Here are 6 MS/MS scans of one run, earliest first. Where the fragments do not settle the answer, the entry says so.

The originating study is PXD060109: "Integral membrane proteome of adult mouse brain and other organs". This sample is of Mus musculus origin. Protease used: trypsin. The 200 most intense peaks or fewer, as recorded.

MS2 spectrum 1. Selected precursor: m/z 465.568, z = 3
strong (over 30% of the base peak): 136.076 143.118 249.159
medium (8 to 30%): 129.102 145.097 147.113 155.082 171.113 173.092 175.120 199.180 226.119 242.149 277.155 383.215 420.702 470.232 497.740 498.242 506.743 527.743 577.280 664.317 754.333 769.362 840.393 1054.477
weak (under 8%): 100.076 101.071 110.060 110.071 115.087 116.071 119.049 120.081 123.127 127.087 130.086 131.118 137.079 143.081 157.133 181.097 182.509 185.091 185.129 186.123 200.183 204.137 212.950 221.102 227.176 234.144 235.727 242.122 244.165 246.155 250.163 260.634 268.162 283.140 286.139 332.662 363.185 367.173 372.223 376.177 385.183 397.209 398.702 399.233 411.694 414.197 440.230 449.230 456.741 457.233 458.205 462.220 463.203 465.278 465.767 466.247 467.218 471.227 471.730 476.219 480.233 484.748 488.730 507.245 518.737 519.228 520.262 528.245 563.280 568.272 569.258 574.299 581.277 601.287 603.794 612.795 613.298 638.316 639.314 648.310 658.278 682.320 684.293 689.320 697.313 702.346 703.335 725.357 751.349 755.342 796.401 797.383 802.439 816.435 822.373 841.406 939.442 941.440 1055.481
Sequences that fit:
1) VAAVN[Deamidated]GKGQGDYSK 99%
Chemical formula: C59H95N17O22; Theoretical neutral mass: 1393.6838 Da; Explained intensity: 43%; Bond coverage: 11 of 13; Protein match: Neural cell adhesion molecule 2 (Ncam2, O35136); Protein positions: 569-582; Taxon: Mus musculus
Assigned peaks: 147.11 y1 | 234.14 y2 | 397.21 y3 | 569.26 y5 | 697.31 y6 | 754.33 y7 | 939.44 y9 | 470.23 y9++ | 1054.48 y10 | 527.74 y10++ | 577.28 y11++ | 612.80 y12++ | 648.31 y13++ | 171.11 b2 | 242.15 b3 | 581.28 b12++ | 129.10 y1-H2O | 130.09 y1-NH3 | 518.74 y10-H2O++ | 519.23 y10-NH3++ | 568.27 y11-H2O++ | 603.79 y12-H2O++ | 639.31 y13-H2O++ | 143.12 a2 | 115.09 internal AA-CO | 143.08 internal AA | 186.12 internal GK | 286.14 internal AVN[Deamidated] | 101.07 imm Q | 136.08 imm Y | 137.08 imm Y 13C | 528.25 y10++ 13C | 613.30 y12++ 13C | 755.34 y7 13C | 1055.48 y10 13C

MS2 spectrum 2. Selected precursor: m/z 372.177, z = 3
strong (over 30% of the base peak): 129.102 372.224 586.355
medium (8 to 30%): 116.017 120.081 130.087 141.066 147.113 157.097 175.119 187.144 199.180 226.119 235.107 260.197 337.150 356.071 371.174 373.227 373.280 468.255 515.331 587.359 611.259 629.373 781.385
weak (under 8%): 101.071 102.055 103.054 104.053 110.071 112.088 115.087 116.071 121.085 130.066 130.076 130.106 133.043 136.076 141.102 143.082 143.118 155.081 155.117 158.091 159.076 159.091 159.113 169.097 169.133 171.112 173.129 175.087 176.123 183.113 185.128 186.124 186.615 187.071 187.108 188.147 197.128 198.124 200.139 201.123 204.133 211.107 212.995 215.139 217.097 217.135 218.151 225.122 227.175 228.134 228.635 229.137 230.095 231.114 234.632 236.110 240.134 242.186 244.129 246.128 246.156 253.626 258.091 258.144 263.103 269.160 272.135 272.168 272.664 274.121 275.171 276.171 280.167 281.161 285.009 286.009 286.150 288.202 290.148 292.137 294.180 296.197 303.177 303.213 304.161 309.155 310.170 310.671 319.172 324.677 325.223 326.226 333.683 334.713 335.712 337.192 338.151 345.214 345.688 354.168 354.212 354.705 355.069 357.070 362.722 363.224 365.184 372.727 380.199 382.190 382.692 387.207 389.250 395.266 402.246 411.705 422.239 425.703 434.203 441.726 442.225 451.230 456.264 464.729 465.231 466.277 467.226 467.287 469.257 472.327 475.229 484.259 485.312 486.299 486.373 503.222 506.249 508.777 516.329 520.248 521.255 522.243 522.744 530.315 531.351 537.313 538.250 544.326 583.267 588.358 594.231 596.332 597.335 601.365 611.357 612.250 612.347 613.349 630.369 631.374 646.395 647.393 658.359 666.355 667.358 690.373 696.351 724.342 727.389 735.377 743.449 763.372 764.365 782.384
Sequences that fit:
1) ADFS[Formyl]EAYKR 40%
Assigned peaks: 175.12 y1 | 303.21 y2 | 466.28 y3 | 537.31 y4 | 269.16 y4++ | 666.36 y5 | 333.68 y5++ | 781.39 y6 | 464.73 y7++ | 522.24 y8++ | 187.07 b2 | 158.09 y1-NH3 | 324.68 y5-H2O++ | 763.37 y6-H2O | 382.19 y6-H2O++ | 159.08 a2 | 102.06 imm E | 112.09 imm R-NH3 | 120.08 imm F | 136.08 imm Y | 121.09 imm F 13C | 176.12 y1 13C | 382.69 y6-H2O++ 13C | 465.23 y7++ 13C | 522.74 y8++ 13C | 667.36 y5 13C | 782.38 y6 13C

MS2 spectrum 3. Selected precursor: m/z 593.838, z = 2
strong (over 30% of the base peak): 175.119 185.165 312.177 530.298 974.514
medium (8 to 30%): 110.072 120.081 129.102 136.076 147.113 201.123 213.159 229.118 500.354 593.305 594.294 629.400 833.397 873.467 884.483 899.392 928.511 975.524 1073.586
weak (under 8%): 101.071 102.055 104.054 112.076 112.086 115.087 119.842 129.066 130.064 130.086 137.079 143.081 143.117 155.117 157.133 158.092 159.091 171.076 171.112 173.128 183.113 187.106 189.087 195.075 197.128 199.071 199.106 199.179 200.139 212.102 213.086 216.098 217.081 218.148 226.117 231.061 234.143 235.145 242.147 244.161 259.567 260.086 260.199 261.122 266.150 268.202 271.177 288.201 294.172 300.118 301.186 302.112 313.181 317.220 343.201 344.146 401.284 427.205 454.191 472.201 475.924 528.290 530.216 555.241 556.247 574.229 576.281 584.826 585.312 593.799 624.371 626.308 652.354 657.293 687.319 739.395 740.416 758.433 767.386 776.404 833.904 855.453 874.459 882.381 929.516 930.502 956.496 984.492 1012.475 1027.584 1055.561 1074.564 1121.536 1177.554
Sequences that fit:
1) IVTS[Formyl]EEVIIR 90%
Chemical formula: C52H91N13O18; Theoretical neutral mass: 1185.6605 Da; Explained intensity: 46%; Bond coverage: 9 of 9; Protein match: Neuroplastin (Nptn, P97300); Protein positions: 150-159; Taxon: Mus musculus
Assigned peaks: 175.12 y1 | 288.20 y2 | 401.28 y3 | 500.35 y4 | 629.40 y5 | 758.43 y6 | 873.47 y7 | 974.51 y8 | 1073.59 y9 | 213.16 b2 | 687.32 b6 | 158.09 y1-NH3 | 271.18 y2-NH3 | 855.45 y7-H2O | 956.50 y8-H2O | 528.29 y9-H2O++ | 185.17 a2 | 584.83 p-H2O++ | 173.13 internal VT-CO | 183.11 internal VT-H2O | 189.09 internal TS[Formyl]-CO | 199.07 internal TS[Formyl]-H2O | 201.12 internal VT | 217.08 internal TS[Formyl] | 229.12 internal EV | 102.06 imm E | 112.09 imm R-NH3 | 975.52 y8 13C

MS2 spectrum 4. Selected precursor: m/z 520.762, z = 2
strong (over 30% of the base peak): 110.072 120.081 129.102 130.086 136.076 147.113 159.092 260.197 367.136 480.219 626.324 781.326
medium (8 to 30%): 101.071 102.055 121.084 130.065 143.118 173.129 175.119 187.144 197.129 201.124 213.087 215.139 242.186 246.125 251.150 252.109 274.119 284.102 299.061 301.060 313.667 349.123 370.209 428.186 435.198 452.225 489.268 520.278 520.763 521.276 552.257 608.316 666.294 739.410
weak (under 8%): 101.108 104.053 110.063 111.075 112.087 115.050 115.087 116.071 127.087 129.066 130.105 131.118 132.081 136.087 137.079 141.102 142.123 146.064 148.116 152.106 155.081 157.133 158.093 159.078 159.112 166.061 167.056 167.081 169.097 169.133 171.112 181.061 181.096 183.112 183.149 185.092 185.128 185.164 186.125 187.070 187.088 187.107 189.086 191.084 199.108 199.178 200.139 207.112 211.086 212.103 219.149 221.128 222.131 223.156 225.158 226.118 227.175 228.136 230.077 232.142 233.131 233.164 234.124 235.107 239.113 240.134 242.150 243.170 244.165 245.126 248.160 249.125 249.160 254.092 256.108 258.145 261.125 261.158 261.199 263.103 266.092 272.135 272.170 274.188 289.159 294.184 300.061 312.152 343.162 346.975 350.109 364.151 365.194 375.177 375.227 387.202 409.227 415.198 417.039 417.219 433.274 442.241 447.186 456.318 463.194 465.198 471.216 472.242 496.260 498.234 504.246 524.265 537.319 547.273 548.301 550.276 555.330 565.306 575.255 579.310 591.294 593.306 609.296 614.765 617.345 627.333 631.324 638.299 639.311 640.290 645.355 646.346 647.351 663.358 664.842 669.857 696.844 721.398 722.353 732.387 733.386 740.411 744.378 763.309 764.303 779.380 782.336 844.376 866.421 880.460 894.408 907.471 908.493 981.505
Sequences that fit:
1) [Formyl]-SWLHNDLK 85%
Chemical formula: C47H69N13O14; Theoretical neutral mass: 1039.5087 Da; Explained intensity: 53%; Bond coverage: 6 of 7; Protein match: NADH-ubiquinone oxidoreductase 75 kDa subunit, mitochondrial (Ndufs1, Q91VD9); Protein positions: 421-428; Taxon: Mus musculus
Assigned peaks: 147.11 y1 | 260.20 y2 | 375.23 y3 | 489.27 y4 | 626.32 y5 | 313.67 y5++ | 739.41 y6 | 370.21 y6++ | 415.20 b3 | 552.26 b4 | 666.29 b5 | 781.33 b6 | 894.41 b7 | 129.10 y1-H2O | 130.09 y1-NH3 | 242.19 y2-H2O | 243.17 y2-NH3 | 472.24 y4-NH3 | 608.32 y5-H2O | 609.30 y5-NH3 | 721.40 y6-H2O | 907.47 y7-H2O | 284.10 b2-H2O | 763.31 b6-H2O | 764.30 b6-NH3 | 274.12 a2 | 387.20 a3 | 524.27 a4 | 866.42 a7 | 520.76 p++ | 223.16 internal LH-CO | 230.08 internal ND | 251.15 internal LH | 252.11 internal HN | 343.16 internal NDL | 365.19 internal LHN | 367.14 internal HND | 480.22 internal LHND | 101.11 imm K | 110.07 imm H | 159.09 imm W | 111.08 imm H 13C | 130.11 y1-H2O 13C | 148.12 y1 13C | 261.20 y2 13C | 627.33 y5 13C | 740.41 y6 13C | 782.34 b6 13C

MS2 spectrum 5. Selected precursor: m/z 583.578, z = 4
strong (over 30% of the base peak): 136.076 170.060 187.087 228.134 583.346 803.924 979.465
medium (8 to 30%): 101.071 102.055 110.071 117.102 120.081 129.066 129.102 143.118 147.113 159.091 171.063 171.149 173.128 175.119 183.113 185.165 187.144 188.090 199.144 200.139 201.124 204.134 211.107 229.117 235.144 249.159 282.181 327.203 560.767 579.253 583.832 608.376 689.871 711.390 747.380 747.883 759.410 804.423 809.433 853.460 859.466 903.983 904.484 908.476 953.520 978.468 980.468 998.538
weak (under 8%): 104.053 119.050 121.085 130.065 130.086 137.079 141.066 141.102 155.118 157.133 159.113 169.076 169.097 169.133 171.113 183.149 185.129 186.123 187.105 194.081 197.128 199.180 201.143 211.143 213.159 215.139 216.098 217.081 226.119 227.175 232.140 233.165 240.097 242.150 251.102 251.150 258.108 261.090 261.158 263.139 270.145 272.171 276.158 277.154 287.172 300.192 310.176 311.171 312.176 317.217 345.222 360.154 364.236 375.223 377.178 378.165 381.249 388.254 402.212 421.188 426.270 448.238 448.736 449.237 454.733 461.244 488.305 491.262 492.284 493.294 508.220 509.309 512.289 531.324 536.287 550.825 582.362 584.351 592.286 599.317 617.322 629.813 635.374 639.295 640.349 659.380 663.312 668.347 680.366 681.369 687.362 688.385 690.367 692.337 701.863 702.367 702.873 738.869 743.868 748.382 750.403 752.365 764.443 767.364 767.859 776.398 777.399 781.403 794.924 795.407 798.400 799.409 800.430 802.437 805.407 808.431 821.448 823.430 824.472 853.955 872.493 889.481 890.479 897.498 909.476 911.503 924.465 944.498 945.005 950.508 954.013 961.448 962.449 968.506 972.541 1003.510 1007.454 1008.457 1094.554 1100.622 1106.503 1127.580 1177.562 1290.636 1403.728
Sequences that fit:
1) VQVVVTVLDYDKIGK[Carbamidomethyl]NDAIGK 35%
2) VQVVVTVLDYDKIGKND[Carbamidomethyl]AIGK 35%
Too few site-determining ions to place the modification firmly.
Assigned peaks, assuming the first: 147.11 y1 | 204.13 y2 | 317.22 y3 | 159.11 y3++ | 388.25 y4 | 617.32 y6 | 802.44 y7 | 859.47 y8 | 972.54 y9 | 550.83 y10++ | 689.87 y12++ | 747.38 y13++ | 803.92 y14++ | 536.29 y14+++ | 853.46 y15++ | 903.98 y16++ | 953.52 y17++ | 228.13 b2 | 327.20 b3 | 426.27 b4 | 129.10 y1-H2O | 130.09 y1-NH3 | 186.12 y2-H2O | 187.11 y2-NH3 | 300.19 y3-NH3 | 599.32 y6-H2O | 738.87 y13-NH3++ | 794.92 y14-H2O++ | 795.41 y14-NH3++ | 211.11 b2-NH3 | 310.18 b3-NH3 | 608.38 b6-H2O | 200.14 a2 | 242.15 internal AIG | 101.07 imm Q | 136.08 imm Y | 137.08 imm Y 13C | 201.14 a2 13C | 690.37 y12++ 13C | 747.88 y13++ 13C | 748.38 y13++ 13C2 | 804.42 y14++ 13C | 853.96 y15++ 13C | 904.48 y16++ 13C

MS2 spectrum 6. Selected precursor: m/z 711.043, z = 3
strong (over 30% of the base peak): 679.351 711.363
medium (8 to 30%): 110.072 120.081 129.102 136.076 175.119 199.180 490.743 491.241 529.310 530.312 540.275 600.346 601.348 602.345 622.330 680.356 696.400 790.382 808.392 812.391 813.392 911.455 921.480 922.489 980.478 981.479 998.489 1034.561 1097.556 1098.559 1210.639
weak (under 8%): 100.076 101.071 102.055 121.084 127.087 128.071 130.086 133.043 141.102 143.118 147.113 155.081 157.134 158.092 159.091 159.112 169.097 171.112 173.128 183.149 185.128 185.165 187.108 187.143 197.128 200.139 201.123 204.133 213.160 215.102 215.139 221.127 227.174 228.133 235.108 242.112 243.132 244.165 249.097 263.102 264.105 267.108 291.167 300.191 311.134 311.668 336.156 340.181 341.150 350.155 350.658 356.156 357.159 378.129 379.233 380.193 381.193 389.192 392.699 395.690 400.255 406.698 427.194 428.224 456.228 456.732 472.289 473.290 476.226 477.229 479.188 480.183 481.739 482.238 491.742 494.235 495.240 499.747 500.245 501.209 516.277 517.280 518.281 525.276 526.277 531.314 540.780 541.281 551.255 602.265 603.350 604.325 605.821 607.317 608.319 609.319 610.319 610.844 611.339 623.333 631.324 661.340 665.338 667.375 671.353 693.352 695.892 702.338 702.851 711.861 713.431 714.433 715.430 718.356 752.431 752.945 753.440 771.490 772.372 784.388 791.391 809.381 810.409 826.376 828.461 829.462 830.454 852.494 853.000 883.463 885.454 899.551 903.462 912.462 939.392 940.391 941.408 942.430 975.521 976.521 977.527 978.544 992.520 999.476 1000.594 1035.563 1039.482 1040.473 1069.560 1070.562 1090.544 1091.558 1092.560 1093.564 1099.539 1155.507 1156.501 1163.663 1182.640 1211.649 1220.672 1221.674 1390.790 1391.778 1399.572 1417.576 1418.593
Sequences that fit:
1) [Formyl]-NSDRTPLVSVLLEGPPHSGK 40%
2) NS[Formyl]DRTPLVSVLLEGPPHSGK 25%
3) NSDRT[Formyl]PLVSVLLEGPPHSGK 15%
Too few site-determining ions to place the modification firmly.
Assigned peaks, assuming the first: 147.11 y1 | 204.13 y2 | 291.17 y3 | 428.22 y4 | 525.28 y5 | 622.33 y6 | 311.67 y6++ | 679.35 y7 | 340.18 y7++ | 808.39 y8 | 921.48 y9 | 1034.56 y10 | 501.21 b4 | 350.16 b6++ | 812.39 b7 | 406.70 b7++ | 911.46 b8 | 456.23 b8++ | 998.49 b9 | 499.75 b9++ | 1097.56 b10 | 1210.64 b11 | 605.82 b11++ | 129.10 y1-H2O | 130.09 y1-NH3 | 187.11 y2-NH3 | 604.33 y6-H2O | 661.34 y7-H2O | 790.38 y8-H2O | 395.69 y8-H2O++ | 903.46 y9-H2O | 341.15 b6-H2O++ | 980.48 b9-H2O | 490.74 b9-H2O++ | 540.28 b10-H2O++ | 784.39 a7 | 883.46 a8 | 1069.56 a10 | 1182.64 a11 | 127.09 internal GP-CO | 155.08 internal GP | 185.17 internal LV-CO | 199.18 internal LL-CO | 213.16 internal LV | 215.14 internal LE-CO | 227.17 internal LL | 243.13 internal LE | 300.19 internal LVS | 389.19 internal GPPH | 476.23 internal PPHSG | 102.06 imm E | 110.07 imm H | 350.66 b6++ 13C | 456.73 b8++ 13C | 477.23 internal PPHSG 13C | 491.24 b9-H2O++ 13C | 491.74 b9-H2O++ 13C2 | 500.25 b9++ 13C | 526.28 y5 13C | 540.78 b10-H2O++ 13C | 541.28 b10-H2O++ 13C2 | 623.33 y6 13C | 680.36 y7 13C | 791.39 y8-H2O 13C | 813.39 b7 13C | 912.46 b8 13C | 922.49 y9 13C | 981.48 b9-H2O 13C | 1035.56 y10 13C | 1070.56 a10 13C | 1098.56 b10 13C | 1211.65 b11 13C